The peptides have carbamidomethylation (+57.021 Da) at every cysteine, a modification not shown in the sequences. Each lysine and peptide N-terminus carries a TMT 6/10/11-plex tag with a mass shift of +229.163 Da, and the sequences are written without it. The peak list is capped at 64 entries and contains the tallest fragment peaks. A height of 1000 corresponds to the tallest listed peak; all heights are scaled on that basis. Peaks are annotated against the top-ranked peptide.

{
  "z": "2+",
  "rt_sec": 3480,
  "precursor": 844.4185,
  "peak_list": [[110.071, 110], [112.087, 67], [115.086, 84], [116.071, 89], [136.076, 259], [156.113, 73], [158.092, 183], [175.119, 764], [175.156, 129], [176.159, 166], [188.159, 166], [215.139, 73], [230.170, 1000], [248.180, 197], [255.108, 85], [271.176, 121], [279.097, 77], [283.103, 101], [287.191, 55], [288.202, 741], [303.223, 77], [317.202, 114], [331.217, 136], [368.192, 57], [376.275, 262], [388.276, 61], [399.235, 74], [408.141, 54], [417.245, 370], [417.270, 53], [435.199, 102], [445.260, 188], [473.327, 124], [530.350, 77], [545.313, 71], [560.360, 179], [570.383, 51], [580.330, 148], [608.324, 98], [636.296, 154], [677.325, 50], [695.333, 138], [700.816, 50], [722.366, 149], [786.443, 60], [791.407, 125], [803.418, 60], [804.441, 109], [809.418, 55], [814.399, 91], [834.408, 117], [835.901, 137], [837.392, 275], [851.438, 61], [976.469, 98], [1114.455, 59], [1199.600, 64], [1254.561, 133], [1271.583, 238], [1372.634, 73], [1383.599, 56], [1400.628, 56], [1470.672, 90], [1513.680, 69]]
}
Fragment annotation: 112.087 (immonium R-NH3), 136.076 (immonium Y), 158.092 (y1-NH3), 175.119 (y1), 230.170 (tag ion), 271.176 (y2-NH3), 279.097 (internal-YD), 288.202 (y2), 303.223 (a1), 331.217 (b1), 399.235 (y3-H2O), 408.141 (internal-YDE), 417.245 (y3), 417.270 (a2), 435.199 (internal-DRY), 445.260 (b2), 580.330 (a3), 608.324 (b3), 636.296 (b8 2+), 677.325 (y5-H2O), 695.333 (y5), 700.816 (b9 2+), 722.366 (b4), 834.408 (y6-NH3), 835.901 (precursor-NH3 2+), 837.392 (b5), 851.438 (y6), 976.469 (b6-NH3), 1254.561 (b8-NH3), 1271.583 (b8), 1372.634 (a9), 1383.599 (b9-NH3), 1400.628 (b9)
Hits:
- TNYNDRYDEIR, probability 0.99
Formula: C69[13C]4H111N20[15N]O25 | Monoisotopic mass: 1686.8165 Da | Error: +3.5 ppm | Intensity explained: 67% | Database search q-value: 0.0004 | Protein: Large ribosomal subunit protein eL8 (RPL7A, P62424) | Position in protein: 224-234 | Measured neutral mass: 1686.822 Da | Order not shown by the fragments: Y7-D8

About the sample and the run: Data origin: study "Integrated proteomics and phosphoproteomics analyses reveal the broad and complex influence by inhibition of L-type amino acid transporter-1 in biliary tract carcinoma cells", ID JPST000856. The sample analysed here came from Homo sapiens. Recorded for this sample: strain: KKU-213; material: biliary tract cancer cells; extract: whole proteome. The peptides come from proteins digested with trypsin. Note that the instrument was Q Exactive.